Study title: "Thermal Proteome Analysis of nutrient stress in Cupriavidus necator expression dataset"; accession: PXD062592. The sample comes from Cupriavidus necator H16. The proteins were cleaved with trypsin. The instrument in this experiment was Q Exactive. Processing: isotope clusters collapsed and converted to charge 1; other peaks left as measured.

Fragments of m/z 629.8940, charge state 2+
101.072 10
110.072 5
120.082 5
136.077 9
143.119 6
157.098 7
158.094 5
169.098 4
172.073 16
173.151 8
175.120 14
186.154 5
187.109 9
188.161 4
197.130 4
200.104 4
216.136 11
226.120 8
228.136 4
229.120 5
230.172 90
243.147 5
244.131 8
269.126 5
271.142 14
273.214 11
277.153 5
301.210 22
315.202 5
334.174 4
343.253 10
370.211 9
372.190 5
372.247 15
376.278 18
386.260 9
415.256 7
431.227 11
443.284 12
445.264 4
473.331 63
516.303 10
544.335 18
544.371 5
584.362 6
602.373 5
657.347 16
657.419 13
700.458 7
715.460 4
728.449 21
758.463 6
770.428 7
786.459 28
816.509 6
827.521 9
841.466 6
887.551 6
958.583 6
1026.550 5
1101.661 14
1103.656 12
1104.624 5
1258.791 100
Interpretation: [+229.1629]-AAATLQ[+0.9840]PK[+229.1629]
Confidence: very high, 99%
Other contenders: nothing close
Mods: a TMT 6/10/11-plex tag on the N-terminus, deamidation on Q6 and a TMT 6/10/11-plex tag on K8; Formula: C51[13C]8H101N11[15N]2O16; Monoisotopic mass: 1257.7698 Da; From protein: Superoxide dismutase [Cu-Zn] (H16_B1110, Q0K273); Residues: 45-52; Stretches of unproven order: none
Interpreted peaks:
  226.120 int. AAT-H2O
  230.172 whole tag
  244.131 int. AAT
  273.214 a1
  301.210 b1
  372.247 b2
  376.278 y1
  443.284 b3
  473.331 y2
  544.335 b4
  584.362 y3-H2O
  602.373 y3
  657.419 b5
  715.460 y4
  758.463 a6
  786.459 b6
  816.509 y5
  887.551 y6
  958.583 y7
  1258.791 parent